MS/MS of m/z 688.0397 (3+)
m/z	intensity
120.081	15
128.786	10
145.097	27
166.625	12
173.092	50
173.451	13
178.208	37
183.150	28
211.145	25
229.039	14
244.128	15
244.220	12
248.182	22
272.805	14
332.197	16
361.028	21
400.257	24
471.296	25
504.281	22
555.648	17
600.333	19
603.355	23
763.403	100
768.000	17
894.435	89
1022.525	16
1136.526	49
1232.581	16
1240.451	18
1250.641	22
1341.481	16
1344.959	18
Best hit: TAAFLVPILNQMYEAGPVK (almost certain)
Chemical formula: C96H152N22O26S; Monoisotopic mass: 2061.0969 Da; Mass error: +0.2 ppm; Intensity explained: 66%; Bonds covered: 10 of 18; Order not fixed by the main ion series: T1-A2, F4-L5, P7-L9, N10-Q11, G16-K19
Peak labels: F immonium 120.08; a2 145.10; b2 173.09; int PI-CO 183.15; int PI 211.15; b3 244.13; int AFL 332.20; y4 400.26; y5 471.30; b5 504.28; y6 600.33; b6 603.36; y7 763.40; y8 894.44; y10 1136.53; y11-NH3 1232.58

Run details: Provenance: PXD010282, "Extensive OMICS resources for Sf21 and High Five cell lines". Organisms in this study: Spodoptera frugiperda and Trichoplusia ni. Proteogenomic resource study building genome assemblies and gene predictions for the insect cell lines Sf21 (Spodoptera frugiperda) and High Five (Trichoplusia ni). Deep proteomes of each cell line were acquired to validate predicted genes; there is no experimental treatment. Recorded for this sample: strain: High Five; material: cells; extract: tryptic peptides, high pH reversed-phase prefractionated; method: MaxQuant Andromeda peak list, HCD FTMS. Digestion was done with trypsin. These are deconvoluted peaks, so an ion of higher charge, the precursor included, can appear at its 1+ m/z.